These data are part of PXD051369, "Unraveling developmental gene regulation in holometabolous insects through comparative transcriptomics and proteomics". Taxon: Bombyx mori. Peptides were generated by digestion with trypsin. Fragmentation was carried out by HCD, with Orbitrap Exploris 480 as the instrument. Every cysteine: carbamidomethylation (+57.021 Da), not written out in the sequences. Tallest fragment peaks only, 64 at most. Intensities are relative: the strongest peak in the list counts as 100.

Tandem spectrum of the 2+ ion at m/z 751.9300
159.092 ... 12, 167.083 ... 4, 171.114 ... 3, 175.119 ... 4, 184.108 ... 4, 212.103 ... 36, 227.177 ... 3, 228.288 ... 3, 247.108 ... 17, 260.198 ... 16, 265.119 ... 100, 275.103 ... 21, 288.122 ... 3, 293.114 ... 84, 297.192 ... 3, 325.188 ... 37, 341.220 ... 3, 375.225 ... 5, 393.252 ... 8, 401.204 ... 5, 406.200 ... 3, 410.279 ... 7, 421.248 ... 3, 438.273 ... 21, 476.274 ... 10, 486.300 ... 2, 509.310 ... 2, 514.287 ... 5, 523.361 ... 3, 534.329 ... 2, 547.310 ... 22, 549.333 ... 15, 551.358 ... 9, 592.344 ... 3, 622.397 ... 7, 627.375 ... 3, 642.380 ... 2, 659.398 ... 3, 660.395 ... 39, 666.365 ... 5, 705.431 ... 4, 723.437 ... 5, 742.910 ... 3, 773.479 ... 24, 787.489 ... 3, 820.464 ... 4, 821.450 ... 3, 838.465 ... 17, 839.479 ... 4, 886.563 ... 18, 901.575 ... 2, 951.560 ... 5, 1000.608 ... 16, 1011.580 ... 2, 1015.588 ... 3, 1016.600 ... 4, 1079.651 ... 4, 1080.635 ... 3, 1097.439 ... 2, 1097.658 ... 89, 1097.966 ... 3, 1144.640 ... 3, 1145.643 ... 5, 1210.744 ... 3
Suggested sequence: EYIPNLILATDIK
Estimated probability: 0.99
Other candidates: -
Calculated monoisotopic mass: 1501.8392 Da; Matched intensity: 79%; Backbone bonds with an ion: 10 of 12; Measured neutral mass: 1501.845 Da
Annotation:
* 184.108 = int(PN-CO)
* 212.103 = int(PN)
* 227.177 = int(LI)
* 260.198 = y2
* 265.119 = a2
* 275.103 = b2-H2O
* 288.122 = int(ATD)
* 293.114 = b2
* 325.188 = int(IPN)
* 341.220 = int(NLI)
* 375.225 = y3
* 401.204 = int(LATD)
* 406.200 = b3
* 438.273 = int(IPNL)
* 476.274 = y4
* 547.310 = y5
* 549.333 = y10 2+
* 551.358 = int(PNLIL)
* 622.397 = int(PNLILA)
* 642.380 = y6-H2O
* 660.395 = y6
* 773.479 = y7
* 886.563 = y8
* 1000.608 = y9
* 1079.651 = y10-H2O
* 1080.635 = y10-NH3
* 1097.658 = y10
* 1210.744 = y11